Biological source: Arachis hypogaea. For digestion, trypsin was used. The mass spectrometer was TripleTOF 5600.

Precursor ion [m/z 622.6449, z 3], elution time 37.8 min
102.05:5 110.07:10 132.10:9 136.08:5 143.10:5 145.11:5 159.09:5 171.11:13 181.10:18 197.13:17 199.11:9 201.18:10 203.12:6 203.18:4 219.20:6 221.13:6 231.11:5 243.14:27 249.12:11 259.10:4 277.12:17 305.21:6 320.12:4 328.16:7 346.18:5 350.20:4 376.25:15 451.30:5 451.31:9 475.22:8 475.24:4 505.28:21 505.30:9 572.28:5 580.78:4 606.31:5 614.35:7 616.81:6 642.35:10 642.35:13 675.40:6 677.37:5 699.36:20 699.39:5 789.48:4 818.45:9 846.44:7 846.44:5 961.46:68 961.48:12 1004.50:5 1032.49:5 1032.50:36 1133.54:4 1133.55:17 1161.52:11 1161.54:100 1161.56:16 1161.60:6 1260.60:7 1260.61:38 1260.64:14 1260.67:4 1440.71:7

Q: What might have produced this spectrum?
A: [+304.2054]-AEHGFDAEVPTFEI, confident

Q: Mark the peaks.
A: y1+ 132.10, y5+ 606.31, b1+ 376.25, b3+ 642.35, b4+ 699.36, b5+ 846.44, b6+ 961.46, b7+ 1032.50, b8+ 1161.54, b9+ 1260.61, y2-H2O+ 243.14, b8-H2O++ 572.28, b11-H2O+ 1440.71, a3+ 614.35, a5+ 818.45, a7+ 1004.50, a8+ 1133.55, internal PT-CO 171.11, internal PT-H2O 181.10, internal VP 197.13, internal PT 199.11, internal TF-CO 221.13, internal TF-H2O 231.11, internal TF 249.12, internal FE 277.12, internal GFD 320.12, internal PTFE 475.22, imm E 102.05, imm H 110.07

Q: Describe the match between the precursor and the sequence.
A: A theoretical m/z of 622.6456 puts the error at -1.1 ppm.